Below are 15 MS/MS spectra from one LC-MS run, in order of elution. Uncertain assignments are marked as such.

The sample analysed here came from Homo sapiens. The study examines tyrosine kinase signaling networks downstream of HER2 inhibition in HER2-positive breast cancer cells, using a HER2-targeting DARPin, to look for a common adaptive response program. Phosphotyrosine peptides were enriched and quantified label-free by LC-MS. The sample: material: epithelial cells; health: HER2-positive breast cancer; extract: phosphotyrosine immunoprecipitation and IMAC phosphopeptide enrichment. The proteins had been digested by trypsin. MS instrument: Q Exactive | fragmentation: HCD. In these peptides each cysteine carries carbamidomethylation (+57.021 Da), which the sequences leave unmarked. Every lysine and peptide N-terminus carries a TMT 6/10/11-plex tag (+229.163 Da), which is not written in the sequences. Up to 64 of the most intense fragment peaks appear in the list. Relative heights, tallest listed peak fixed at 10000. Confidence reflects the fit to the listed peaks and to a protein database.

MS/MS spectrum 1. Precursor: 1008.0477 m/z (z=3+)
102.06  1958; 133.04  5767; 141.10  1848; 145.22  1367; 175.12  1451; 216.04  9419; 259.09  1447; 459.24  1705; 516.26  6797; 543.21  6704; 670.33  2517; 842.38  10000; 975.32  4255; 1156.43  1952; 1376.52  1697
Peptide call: DGGGPGGDY(ph)AAMGACPASEQGY(ph)EEMR (fairly confident)
Modified residues: phosphorylation on Y9 and phosphorylation on Y22 | Error: -0.3 ppm
Fragment annotation: imm E = 102.06, imm C(cam) = 133.04, y1 = 175.12, imm Y(ph) = 216.04, int. EE = 259.09, b3 = 459.24, b4 = 516.26, b6 = 670.33, b8 = 842.38, y7-NH3 = 975.32, y11 = 1376.52

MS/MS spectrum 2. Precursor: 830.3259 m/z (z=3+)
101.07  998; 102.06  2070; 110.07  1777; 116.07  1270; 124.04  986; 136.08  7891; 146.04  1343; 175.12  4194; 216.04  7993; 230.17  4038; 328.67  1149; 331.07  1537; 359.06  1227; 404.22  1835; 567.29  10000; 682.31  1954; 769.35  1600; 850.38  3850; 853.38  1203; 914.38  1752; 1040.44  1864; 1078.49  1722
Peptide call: SM(ox)GYDDLDY(ph)GM(ox)MSDYGTAR (tentative); else SM(ox)GYDDLDY(ph)GMM(ox)SDYGTAR (doubtful)
The doubt is over which residue is modified.
Fragment annotation (first sequence): imm Y = 136.08, y1 = 175.12, imm Y(ph) = 216.04, whole tag = 230.17, int. DY(ph)-CO = 331.07, int. DY(ph) = 359.06, y4 = 404.22, y5 = 567.29, y6 = 682.31, y7 = 769.35, b6-CH4SO = 850.38, b6 = 914.38, y10-CH4SO = 1040.44, b8-CH4SO = 1078.49

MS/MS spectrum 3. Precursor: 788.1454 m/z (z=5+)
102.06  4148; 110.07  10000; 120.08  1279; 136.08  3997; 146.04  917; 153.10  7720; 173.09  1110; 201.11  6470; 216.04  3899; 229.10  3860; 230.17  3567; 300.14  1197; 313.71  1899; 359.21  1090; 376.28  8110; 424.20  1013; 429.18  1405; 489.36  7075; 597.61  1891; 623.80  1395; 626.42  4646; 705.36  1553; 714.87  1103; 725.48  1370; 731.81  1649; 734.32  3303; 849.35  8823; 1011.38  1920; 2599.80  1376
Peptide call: EMEDDPAGHHNEY(ph)EGIPMAEEY(ph)DYVHLK (tentative); else EMEDDPAGHHNEY(ph)EGIPMAEEYDY(ph)VHLK (doubtful); else EMEDDPAGHHNEYEGIPMAEEY(ph)DY(ph)VHLK (doubtful)
The doubt is over which residue is modified.
Fragment annotation (first sequence): imm E = 102.06, imm H = 110.07, imm Y = 136.08, int. PM-CO = 201.11, imm Y(ph) = 216.04, int. PM = 229.10, whole tag = 230.17, int. PMA = 300.14, y3++ = 313.71, b1 = 359.21, y1 = 376.28, int. PMAE = 429.18, y2 = 489.36, y7++ = 623.80, y3 = 626.42, y4 = 725.48, b11++ = 731.81, b4 = 734.32, b5 = 849.35

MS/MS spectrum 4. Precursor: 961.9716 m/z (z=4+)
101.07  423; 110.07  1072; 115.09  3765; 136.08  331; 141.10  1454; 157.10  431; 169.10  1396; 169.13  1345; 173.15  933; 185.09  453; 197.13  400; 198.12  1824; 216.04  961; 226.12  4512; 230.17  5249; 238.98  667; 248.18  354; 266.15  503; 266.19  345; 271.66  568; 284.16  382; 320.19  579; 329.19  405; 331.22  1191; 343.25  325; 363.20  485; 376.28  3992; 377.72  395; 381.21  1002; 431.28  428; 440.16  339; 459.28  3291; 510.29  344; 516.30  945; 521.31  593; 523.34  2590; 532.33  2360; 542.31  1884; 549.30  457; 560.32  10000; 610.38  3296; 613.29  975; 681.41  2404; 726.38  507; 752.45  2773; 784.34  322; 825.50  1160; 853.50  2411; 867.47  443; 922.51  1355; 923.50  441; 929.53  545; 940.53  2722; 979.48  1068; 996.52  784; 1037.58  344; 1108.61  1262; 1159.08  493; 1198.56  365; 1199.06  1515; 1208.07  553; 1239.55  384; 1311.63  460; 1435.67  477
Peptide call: TQTPPVSPAPQPTEERLPSS(ph)PVY(ph)EDAASFK (leaning); else TQTPPVSPAPQPTEERLPS(ph)SPVY(ph)EDAASFK (doubtful); else TQTPPVSPAPQPT(ph)EERLPSSPVY(ph)EDAASFK (doubtful)
The doubt is over which residue is modified.
Fragment annotation (first sequence): imm Q = 101.07, imm Y = 136.08, int. PA-CO = 141.10, int. SP-CO = 157.10, int. PA = 169.10, int. PV-CO = 169.13, int. SP = 185.09, int. PV = 197.13, int. PQ-CO = 198.12, imm Y(ph) = 216.04, int. PQ = 226.12, whole tag = 230.17, int. PAP = 266.15, int. PVS = 284.16, b1 = 331.22, y1 = 376.28, int. PPVS = 381.21, a2 = 431.28, int. PVY(ph) = 440.16, b2 = 459.28, y2 = 523.34, a3 = 532.33, b3-H2O = 542.31, int. PPVSPA = 549.30, b3 = 560.32, y3 = 610.38, int. PTEER = 613.29, y4 = 681.41, int. PTEERL = 726.38, y5 = 752.45, a6 = 825.50, b6 = 853.50, y6 = 867.47, b7-H2O = 922.51, b7-NH3 = 923.50, b7 = 940.53, y7 = 996.52, b8 = 1037.58, b9 = 1108.61, y8 = 1239.55, y10 = 1435.67

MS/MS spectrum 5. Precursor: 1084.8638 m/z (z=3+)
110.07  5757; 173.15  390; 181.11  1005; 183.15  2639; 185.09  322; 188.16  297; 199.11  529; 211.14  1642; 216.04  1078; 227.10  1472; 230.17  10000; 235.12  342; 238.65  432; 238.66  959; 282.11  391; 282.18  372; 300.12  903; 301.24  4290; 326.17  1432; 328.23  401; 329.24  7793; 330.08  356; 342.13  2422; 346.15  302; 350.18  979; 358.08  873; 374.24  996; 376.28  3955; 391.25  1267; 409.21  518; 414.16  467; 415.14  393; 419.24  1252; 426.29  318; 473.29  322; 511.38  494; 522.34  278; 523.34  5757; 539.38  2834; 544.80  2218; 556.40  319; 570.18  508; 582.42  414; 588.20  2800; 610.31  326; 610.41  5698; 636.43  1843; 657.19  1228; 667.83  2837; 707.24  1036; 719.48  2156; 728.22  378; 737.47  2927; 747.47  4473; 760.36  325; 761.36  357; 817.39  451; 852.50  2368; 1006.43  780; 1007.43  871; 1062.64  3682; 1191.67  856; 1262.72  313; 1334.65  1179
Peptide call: VPLAHPEDMDPSDNY(ph)AEPIDTIFK (confident)
Modified residues: phosphorylation on Y15 | Error: +5.9 ppm | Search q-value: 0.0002
Fragment annotation: imm H = 110.07, int. PL-CO = 183.15, int. PS = 185.09, int. PE-CO = 199.11, int. PL = 211.14, imm Y(ph) = 216.04, int. PE = 227.10, whole tag = 230.17, int. HP = 235.12, int. DPS-H2O = 282.11, int. PLA = 282.18, int. DPS = 300.12, a1 = 301.24, int. PID = 326.17, b1 = 329.24, int. NY(ph)-CO = 330.08, int. PED = 342.13, int. NY(ph) = 358.08, b5++ = 374.24, y1 = 376.28, int. PSDN = 414.16, int. DPSD = 415.14, int. PLAH = 419.24, b2 = 426.29, a3 = 511.38, y2 = 523.34, b3 = 539.38, b8++ = 544.80, a4 = 582.42, int. PEDMD = 588.20, b9++ = 610.31, b4 = 610.41, y3 = 636.43, int. PSDNY(ph) = 657.19, b10++ = 667.83, a5 = 719.48, int. PSDNY(ph)A = 728.22, y4 = 737.47, b5 = 747.47, b13++ = 817.39, y5 = 852.50, y7 = 1062.64, y8 = 1191.67, y9 = 1262.72

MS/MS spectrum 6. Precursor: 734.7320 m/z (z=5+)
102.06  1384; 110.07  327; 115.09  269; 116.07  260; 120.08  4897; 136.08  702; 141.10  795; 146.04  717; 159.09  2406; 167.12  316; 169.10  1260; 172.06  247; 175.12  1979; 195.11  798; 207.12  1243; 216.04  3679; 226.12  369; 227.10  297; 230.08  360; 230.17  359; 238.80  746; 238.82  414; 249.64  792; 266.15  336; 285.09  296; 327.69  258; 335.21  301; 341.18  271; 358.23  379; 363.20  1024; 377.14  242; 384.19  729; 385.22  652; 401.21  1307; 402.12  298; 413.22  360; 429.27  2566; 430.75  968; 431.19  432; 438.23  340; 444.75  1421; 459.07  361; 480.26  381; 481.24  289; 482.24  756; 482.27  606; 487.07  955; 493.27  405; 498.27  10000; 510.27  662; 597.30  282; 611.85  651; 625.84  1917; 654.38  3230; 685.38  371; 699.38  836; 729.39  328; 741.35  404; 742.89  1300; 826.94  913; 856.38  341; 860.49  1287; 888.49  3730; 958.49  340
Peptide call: ESGNALDY(ph)QEEAGRPLRETHHNDQDPEPR (tentative); else ES(ph)GNALDYQEEAGRPLRETHHNDQDPEPR (doubtful)
The doubt is over which residue is modified.
Fragment annotation (first sequence): imm E = 102.06, imm H = 110.07, imm Y = 136.08, y1 = 175.12, imm Y(ph) = 216.04, whole tag = 230.17, y4++ = 249.64, y3-NH3 = 384.19, y3 = 401.21, y4-H2O = 480.26, y4-NH3 = 481.24, y4 = 498.27, y6 = 741.35, y7 = 856.38

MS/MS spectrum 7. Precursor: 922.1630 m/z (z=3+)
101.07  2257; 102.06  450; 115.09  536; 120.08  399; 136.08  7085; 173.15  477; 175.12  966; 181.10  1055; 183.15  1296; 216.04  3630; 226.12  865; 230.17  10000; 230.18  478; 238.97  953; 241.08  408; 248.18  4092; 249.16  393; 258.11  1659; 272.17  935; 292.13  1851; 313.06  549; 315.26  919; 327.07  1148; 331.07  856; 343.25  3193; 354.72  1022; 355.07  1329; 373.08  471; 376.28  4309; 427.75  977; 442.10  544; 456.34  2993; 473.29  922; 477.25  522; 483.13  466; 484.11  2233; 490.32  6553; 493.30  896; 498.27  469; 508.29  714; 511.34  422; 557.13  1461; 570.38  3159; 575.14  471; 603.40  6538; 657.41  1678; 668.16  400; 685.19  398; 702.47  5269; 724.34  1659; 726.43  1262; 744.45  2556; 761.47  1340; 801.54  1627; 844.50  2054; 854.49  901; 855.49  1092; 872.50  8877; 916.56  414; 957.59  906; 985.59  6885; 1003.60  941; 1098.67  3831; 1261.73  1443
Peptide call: LINSSQLLYQEY(ph)SDVVLNK (fairly confident)
Modified residues: phosphorylation on Y12 | Error: +6.1 ppm | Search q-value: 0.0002
Fragment annotation: imm Q = 101.07, imm E = 102.06, imm Y = 136.08, imm Y(ph) = 216.04, whole tag = 230.17, int. QE = 258.11, int. YQ = 292.13, int. Y(ph)S-H2O = 313.06, a1 = 315.26, int. Y(ph)S = 331.07, b1 = 343.25, int. EY(ph)-H2O = 355.07, int. EY(ph) = 373.08, y1 = 376.28, b2 = 456.34, y2-NH3 = 473.29, y2 = 490.32, y7-H2O++ = 493.30, b3 = 570.38, int. EY(ph)SD = 575.14, y3 = 603.40, b4 = 657.41, y4 = 702.47, b5-H2O = 726.43, b5 = 744.45, y5 = 801.54, a6 = 844.50, b6-H2O = 854.49, b6 = 872.50, y6 = 916.56, a7 = 957.59, b7 = 985.59, y7 = 1003.60, b8 = 1098.67, b9 = 1261.73

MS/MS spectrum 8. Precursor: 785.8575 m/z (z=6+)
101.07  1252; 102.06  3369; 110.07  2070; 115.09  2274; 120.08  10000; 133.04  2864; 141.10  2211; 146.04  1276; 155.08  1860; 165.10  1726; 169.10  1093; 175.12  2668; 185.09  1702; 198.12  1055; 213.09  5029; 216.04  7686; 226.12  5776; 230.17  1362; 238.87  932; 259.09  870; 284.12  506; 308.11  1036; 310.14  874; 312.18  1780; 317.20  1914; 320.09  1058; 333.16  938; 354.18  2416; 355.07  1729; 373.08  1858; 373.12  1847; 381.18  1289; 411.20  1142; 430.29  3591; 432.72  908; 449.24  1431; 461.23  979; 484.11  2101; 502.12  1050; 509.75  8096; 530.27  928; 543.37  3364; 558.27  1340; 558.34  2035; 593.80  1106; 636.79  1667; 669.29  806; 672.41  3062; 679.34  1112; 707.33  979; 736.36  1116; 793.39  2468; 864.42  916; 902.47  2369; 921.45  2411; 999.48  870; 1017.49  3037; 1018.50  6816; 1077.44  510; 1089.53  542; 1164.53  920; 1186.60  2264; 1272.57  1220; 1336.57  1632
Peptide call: SLLEDDDM(ox)GDLVDAEEY(ph)LVPQQGFFCPDPAPGAGGMVHHR (fairly confident)
Modified residues: oxidation on M8 and phosphorylation on Y17 | Error: +5.5 ppm | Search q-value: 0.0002
Fragment annotation: imm Q = 101.07, imm E = 102.06, imm H = 110.07, imm F = 120.08, imm C(cam) = 133.04, int. PA-CO = 141.10, int. PG = 155.08, int. PA = 169.10, y1 = 175.12, int. PD-CO = 185.09, int. PQ-CO = 198.12, int. PD = 213.09, imm Y(ph) = 216.04, int. PQ = 226.12, whole tag = 230.17, int. EE = 259.09, int. DPA = 284.12, int. FC = 308.11, int. PDP = 310.14, y2 = 312.18, b1 = 317.20, int. DM(ox)G = 320.09, int. QGF = 333.16, int. PQQ = 354.18, int. EY(ph)-H2O = 355.07, int. EY(ph) = 373.08, int. CPD = 373.12, int. PDPA = 381.18, int. PQQG = 411.20, b2 = 430.29, y8++ = 432.72, y3 = 449.24, y9++ = 461.23, int. EEY(ph)-H2O = 484.11, int. EEY(ph) = 502.12, y10++ = 509.75, b3 = 543.37, int. PQQGF = 558.27, y12++ = 593.80, b4 = 672.41, y6 = 736.36, y7 = 793.39, y8 = 864.42, b6 = 902.47, y9 = 921.45, b7-H2O = 999.48, b7 = 1017.49, y10 = 1018.50, y11 = 1089.53, b8 = 1164.53, y12 = 1186.60, b10-CH4SO = 1272.57, b10 = 1336.57

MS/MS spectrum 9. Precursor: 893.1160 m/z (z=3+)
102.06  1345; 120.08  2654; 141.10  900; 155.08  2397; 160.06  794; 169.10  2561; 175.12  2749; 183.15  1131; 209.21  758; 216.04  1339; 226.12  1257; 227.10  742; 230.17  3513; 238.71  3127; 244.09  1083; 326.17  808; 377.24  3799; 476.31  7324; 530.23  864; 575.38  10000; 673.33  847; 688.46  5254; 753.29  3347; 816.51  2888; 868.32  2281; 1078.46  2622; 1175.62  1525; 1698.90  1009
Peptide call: FVVIQNEDLGPASPLDSTFY(ph)R (fairly confident)
Modified residues: phosphorylation on Y20 | Error: +8.3 ppm
Fragment annotation: imm E = 102.06, imm F = 120.08, int. PA-CO = 141.10, int. GP = 155.08, int. PA = 169.10, y1 = 175.12, imm Y(ph) = 216.04, int. GPA = 226.12, whole tag = 230.17, int. NE = 244.09, int. PLD = 326.17, b1 = 377.24, b2 = 476.31, b3 = 575.38, b4 = 688.46, y5 = 753.29, b5 = 816.51, y6 = 868.32, y8 = 1078.46

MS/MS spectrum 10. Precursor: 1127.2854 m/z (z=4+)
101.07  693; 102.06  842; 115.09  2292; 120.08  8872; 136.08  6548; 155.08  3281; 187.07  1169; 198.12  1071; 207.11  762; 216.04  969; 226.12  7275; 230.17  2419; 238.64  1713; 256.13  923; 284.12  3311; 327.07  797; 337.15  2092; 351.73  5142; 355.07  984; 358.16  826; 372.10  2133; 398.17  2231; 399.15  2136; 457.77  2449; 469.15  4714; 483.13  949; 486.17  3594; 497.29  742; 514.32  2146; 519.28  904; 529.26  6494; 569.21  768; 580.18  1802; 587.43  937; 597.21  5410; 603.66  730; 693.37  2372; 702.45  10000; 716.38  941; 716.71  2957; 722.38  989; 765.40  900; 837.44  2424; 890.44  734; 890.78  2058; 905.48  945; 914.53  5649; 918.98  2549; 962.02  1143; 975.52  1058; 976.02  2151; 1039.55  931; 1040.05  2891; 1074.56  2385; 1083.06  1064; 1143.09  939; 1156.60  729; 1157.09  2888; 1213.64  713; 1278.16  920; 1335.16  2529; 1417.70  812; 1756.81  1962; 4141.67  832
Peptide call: KDPDERPTFEYIQSFLEDYFTATEPQY(ph)QPGENL (tentative); else KDPDERPTFEYIQSFLEDY(ph)FTATEPQYQPGENL (tentative)
The doubt is over which residue is modified.
Fragment annotation (first sequence): imm Q = 101.07, imm E = 102.06, imm F = 120.08, imm Y = 136.08, int. PG = 155.08, int. GE = 187.07, int. PQ-CO = 198.12, imm Y(ph) = 216.04, int. PQ = 226.12, whole tag = 230.17, int. PGE = 284.12, b2++ = 351.73, y3-NH3 = 358.16, int. QY(ph) = 372.10, int. PGEN = 398.17, b4++ = 457.77, int. PQY(ph) = 469.15, y5 = 529.26, b1 = 587.43, int. PQY(ph)Q = 597.21, b13+++ = 693.37, b2 = 702.45, b14+++ = 722.38, b10++ = 837.44, b18+++ = 890.44, b18+++ 13C = 890.78, b4 = 914.53, b11++ = 918.98, b12++ = 975.52, b12++ 13C = 976.02, b13++ = 1039.55, b14-NH3++ = 1074.56, b14++ = 1083.06, b15++ = 1156.60, b18++ = 1335.16

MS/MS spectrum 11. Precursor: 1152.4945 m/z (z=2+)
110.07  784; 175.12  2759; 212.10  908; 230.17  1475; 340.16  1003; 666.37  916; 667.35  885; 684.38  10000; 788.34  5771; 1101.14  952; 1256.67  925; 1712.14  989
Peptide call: TY(ph)VDPFTY(ph)EDPNQAVR (tentative); else TY(ph)VDPFT(ph)YEDPNQAVR (doubtful)
The doubt is over which residue is modified.
Fragment annotation (first sequence): y1 = 175.12, int. PN = 212.10, whole tag = 230.17, int. PNQ = 340.16, y6-NH3 = 667.35, y6 = 684.38, b4 = 788.34

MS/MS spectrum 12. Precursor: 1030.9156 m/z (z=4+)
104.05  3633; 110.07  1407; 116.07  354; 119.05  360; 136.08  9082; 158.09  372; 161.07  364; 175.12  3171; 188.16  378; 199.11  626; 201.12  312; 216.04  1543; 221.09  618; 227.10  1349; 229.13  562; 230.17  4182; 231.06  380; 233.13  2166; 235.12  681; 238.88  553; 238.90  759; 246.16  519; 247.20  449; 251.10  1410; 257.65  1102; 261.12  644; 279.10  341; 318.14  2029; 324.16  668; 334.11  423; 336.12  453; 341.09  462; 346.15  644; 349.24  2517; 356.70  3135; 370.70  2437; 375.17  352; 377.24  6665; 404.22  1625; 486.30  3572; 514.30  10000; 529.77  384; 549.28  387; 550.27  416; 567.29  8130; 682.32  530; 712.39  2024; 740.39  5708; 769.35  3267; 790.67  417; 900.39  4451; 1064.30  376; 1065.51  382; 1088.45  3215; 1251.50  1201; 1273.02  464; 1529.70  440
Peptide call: FHPEPYGLEDDQRS(ph)MGY(ph)DDLDYGMMSDYGTAR (leaning); else FHPEPY(ph)GLEDDQRS(ph)MGYDDLDYGMMSDYGTAR (doubtful); else FHPEPYGLEDDQRS(ph)MGYDDLDY(ph)GMMSDYGTAR (doubtful)
The doubt is over which residue is modified.
Fragment annotation (first sequence): imm M = 104.05, imm H = 110.07, imm Y = 136.08, y1-NH3 = 158.09, y1 = 175.12, int. PE-CO = 199.11, imm Y(ph) = 216.04, int. YG = 221.09, int. PE = 227.10, y2-NH3 = 229.13, whole tag = 230.17, int. DD = 231.06, int. PY-CO = 233.13, int. HP = 235.12, y2 = 246.16, int. DY-CO = 251.10, b2++ = 257.65, int. PY = 261.12, int. DY = 279.10, int. PYG = 318.14, int. PEP = 324.16, int. MSD = 334.11, int. DYG = 336.12, a1 = 349.24, b4++ = 370.70, b1 = 377.24, y4 = 404.22, a2 = 486.30, b2 = 514.30, y5-H2O = 549.28, y5-NH3 = 550.27, y5 = 567.29, y6 = 682.32, a4 = 712.39, b4 = 740.39, y7 = 769.35, y8 = 900.39, y10 = 1088.45, y11 = 1251.50, b11 = 1529.70

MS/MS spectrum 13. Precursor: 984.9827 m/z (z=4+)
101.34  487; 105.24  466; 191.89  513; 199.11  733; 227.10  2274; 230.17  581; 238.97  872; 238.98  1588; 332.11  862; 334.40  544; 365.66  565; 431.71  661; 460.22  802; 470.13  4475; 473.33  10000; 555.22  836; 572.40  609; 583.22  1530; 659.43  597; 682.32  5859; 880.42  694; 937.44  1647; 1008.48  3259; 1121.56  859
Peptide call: YSSDPTGALTEDSIDDTFLPVPEY(ph)INQSVPK (leaning)
Fragment annotation: int. PT = 199.11, int. PE = 227.10, whole tag = 230.17, int. EDS = 332.11, int. PEY(ph) = 470.13, y2 = 473.33, y3 = 572.40, int. PEY(ph)I = 583.22, y4 = 659.43, b4 = 682.32, b6 = 880.42, b7 = 937.44, b8 = 1008.48, b9 = 1121.56

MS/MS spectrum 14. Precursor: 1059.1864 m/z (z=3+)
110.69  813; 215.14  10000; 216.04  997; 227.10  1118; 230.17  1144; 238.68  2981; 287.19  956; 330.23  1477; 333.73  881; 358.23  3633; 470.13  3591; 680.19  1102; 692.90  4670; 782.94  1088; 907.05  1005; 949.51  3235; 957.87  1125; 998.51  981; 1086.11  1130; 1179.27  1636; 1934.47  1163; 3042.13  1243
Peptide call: GAPPSTFKGT(ph)PTAENPEY(ph)LGLDVPV (doubtful); else GAPPSTFKGT(ph)PT(ph)AENPEYLGLDVPV (doubtful); else GAPPS(ph)TFKGTPTAENPEY(ph)LGLDVPV (doubtful); else GAPPST(ph)FKGTPTAENPEY(ph)LGLDVPV (doubtful)
The doubt is over which residue is modified.
Fragment annotation (first sequence): y2 = 215.14, imm Y(ph) = 216.04, int. PE = 227.10, whole tag = 230.17, b1 = 287.19, a2 = 330.23, b2 = 358.23, int. PEY(ph) = 470.13, b10-H3PO4++ = 692.90

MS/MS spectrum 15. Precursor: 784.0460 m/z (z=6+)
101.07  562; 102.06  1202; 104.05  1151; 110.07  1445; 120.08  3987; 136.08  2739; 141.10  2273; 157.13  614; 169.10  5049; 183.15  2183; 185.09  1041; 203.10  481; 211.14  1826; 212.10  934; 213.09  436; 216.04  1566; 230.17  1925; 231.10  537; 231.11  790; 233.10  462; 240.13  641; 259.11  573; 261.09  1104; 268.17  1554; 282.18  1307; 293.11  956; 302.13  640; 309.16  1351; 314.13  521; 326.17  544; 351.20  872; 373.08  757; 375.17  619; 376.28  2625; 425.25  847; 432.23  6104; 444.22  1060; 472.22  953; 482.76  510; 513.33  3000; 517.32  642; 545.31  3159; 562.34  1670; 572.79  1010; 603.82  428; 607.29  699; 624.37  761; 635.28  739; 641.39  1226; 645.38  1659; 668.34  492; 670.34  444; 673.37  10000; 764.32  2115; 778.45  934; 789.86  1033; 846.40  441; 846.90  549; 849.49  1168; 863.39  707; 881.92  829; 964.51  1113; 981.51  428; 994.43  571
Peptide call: SDLQPPNYYEVMEFDPLAPAVTTEAIY(ph)EEIDAHQHK (fairly confident)
Modified residues: phosphorylation on Y27 | Error: +0.9 ppm | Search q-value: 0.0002
Fragment annotation: imm Q = 101.07, imm E = 102.06, imm M = 104.05, imm H = 110.07, imm F = 120.08, imm Y = 136.08, int. AP-CO = 141.10, int. AP = 169.10, int. PL-CO = 183.15, int. DP-CO = 185.09, int. TT = 203.10, int. PL = 211.14, int. PN = 212.10, int. DP = 213.09, imm Y(ph) = 216.04, whole tag = 230.17, int. TE = 231.10, int. ME-CO = 233.10, int. APA = 240.13, int. ME = 261.09, int. PAV = 268.17, int. PLA = 282.18, int. YE = 293.11, int. TEA = 302.13, int. PPN = 309.16, int. DPL = 326.17, int. Y(ph)E = 373.08, int. PNY = 375.17, y1 = 376.28, y5++ = 425.25, b2 = 432.23, int. PPNY = 472.22, y6++ = 482.76, y2 = 513.33, a3 = 517.32, b3 = 545.31, y8++ = 603.82, y3-NH3 = 624.37, int. PPNYY = 635.28, y3 = 641.39, a4 = 645.38, y9++ = 668.34, b4 = 673.37, int. PPNYYE = 764.32, y4 = 778.45, y10++ = 789.86, y11++ = 846.40, y11++ 13C = 846.90, y5 = 849.49, y12++ = 881.92, y6 = 964.51, b7 = 981.51